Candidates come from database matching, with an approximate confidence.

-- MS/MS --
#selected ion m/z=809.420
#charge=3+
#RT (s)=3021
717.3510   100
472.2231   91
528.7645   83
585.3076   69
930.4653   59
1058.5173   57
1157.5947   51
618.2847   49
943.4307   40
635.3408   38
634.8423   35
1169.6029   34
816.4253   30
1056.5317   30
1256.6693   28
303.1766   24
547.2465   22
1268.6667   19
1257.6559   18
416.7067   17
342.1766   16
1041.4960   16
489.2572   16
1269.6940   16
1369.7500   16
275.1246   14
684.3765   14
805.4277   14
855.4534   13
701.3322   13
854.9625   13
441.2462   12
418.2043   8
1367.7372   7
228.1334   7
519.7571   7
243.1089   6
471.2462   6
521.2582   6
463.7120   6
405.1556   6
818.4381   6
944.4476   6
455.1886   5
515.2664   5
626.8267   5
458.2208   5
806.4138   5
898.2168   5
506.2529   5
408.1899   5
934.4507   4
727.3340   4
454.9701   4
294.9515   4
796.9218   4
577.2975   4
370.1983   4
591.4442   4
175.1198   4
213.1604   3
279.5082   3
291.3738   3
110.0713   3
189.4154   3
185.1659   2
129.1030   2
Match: HHLTPDNQLLVVQNVVAEDAGR with an M+1 precursor
Chance of being right: 0.90
Mods: none | Cleavages seen: 17 of 21 | Protein: Leucine-rich repeats and immunoglobulin-like domains protein 1 (LRIG1, Q96JA1) | Residues: 739-760 | Species: Homo sapiens | Neutral mass: 2425.238 Da (M+1 peak)
Labelled peaks: 175.1198 (y1) | 303.1766 (y3) | 418.2043 (y4) | 547.2465 (y5) | 618.2847 (y6) | 717.3510 (y7) | 816.4253 (y8) | 930.4653 (y9) | 1058.5173 (y10) | 1157.5947 (y11) | 1256.6693 (y12) | 1369.7500 (y13) | 275.1246 (b2) | 489.2572 (b4) | 701.3322 (b6) | 408.1899 (b7²⁺) | 943.4307 (b8) | 472.2231 (b8²⁺) | 1056.5317 (b9) | 528.7645 (b9²⁺) | 1169.6029 (b10) | 585.3076 (b10²⁺) | 1268.6667 (b11) | 634.8423 (b11²⁺) | 1367.7372 (b12) | 684.3765 (b12²⁺) | 805.4277 (b14²⁺) | 854.9625 (b15²⁺) | 1041.4960 (y10-NH3) | 521.2582 (y10-NH3²⁺) | 370.1983 (b3-H2O) | 471.2462 (b4-H2O) | 463.7120 (b8-NH3²⁺) | 519.7571 (b9-H2O²⁺) | 796.9218 (b14-NH3²⁺) | 185.1659 (LV-CO internal) | 213.1604 (LV internal) | 228.1334 (VQ internal) | 243.1089 (NQ internal) | 342.1766 (VQN internal) | 441.2462 (VVQN internal) | 455.1886 (PDNQ internal) | 110.0713 (Imm-H) | 635.3408 (b11²⁺ M+1)

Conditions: Origin (species): Homo sapiens. The enzyme used for digestion was trypsin. Fragmentation | HCD.